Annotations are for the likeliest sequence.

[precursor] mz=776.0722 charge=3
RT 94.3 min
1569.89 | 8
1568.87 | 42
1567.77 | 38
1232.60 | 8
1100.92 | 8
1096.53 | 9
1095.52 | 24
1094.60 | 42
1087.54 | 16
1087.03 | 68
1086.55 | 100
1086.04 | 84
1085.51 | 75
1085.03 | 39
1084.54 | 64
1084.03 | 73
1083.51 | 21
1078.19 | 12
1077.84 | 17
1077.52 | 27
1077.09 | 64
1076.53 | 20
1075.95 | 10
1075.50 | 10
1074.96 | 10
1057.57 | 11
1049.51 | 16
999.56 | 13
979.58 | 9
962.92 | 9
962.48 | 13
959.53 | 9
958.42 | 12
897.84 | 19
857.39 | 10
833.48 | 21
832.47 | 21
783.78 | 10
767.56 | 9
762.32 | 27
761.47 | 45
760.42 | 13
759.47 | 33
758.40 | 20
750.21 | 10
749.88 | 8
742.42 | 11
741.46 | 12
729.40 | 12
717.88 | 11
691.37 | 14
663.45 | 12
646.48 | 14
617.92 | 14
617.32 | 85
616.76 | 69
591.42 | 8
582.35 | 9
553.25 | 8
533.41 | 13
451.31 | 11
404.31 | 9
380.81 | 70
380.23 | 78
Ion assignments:
y5 759.47
y5(2+) 380.23
y10 1232.60
y10(2+) 617.32
y15(2+) 897.84
b1 404.31
b2 533.41
b3 646.48
b4 761.47
b5 832.47
b6 979.58
b7 1094.60
b8(2+) 591.42
b12 1567.77
y5-H2O 741.46
y6-NH3 857.39
y7-NH3 958.42
y8-NH3 1057.57
b8-H2O(2+) 582.35
b11-H2O(2+) 717.88
b16(2+) or b7-H2O 1076.53
y5+i 760.42
b4+i 762.32
y7-NH3+i 959.53
b7+i 1095.52
b12+i 1568.87
Candidate peptides: {"[TMTpro]-VELDAFDSAVTDWELRR": 0.99}
Chemical formula: C97[13C]7H161N25[15N]2O33 | Cleavages seen: 9 of 16 | Species: Streptomyces formicae

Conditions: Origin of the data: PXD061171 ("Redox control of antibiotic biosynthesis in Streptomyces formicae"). The sample is from Streptomyces formicae. Conditions of this sample: material: whole-cell biomass; medium: SFM agar; time: 5 days growth. The digest was prepared with trypsin. Fragmentation: CID; instrument: Orbitrap Eclipse. Fragment tolerance: 0.5 m/z.